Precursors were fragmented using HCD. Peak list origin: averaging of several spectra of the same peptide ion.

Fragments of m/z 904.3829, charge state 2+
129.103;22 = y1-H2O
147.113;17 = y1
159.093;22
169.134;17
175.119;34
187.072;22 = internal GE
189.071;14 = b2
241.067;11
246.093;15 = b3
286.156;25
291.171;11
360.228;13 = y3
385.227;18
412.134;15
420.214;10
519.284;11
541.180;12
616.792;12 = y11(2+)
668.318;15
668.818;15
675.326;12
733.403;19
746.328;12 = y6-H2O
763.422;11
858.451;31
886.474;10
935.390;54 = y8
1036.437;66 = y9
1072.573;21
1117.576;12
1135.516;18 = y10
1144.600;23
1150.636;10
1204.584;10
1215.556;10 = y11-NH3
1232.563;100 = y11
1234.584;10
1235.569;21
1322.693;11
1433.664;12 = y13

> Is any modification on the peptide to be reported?
Reportable modification: yes; formylation on T12 and carbamidomethylation on C13.

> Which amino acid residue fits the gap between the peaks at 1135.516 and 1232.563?
Observed difference: 97.047. Matching residue: proline (P). Residue mass: 97.053.

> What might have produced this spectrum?
GMGESNPVTGNT[+27.9949]C[+57.0215]DNVK 95%

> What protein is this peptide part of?
Outer membrane protein A (ompA, P0A910), residues 299 to 315.

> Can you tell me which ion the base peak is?
m/z: 1232.563 | Ion: y11 | Description: the last 11 residues (PVTGNTCDNVK), charge 1+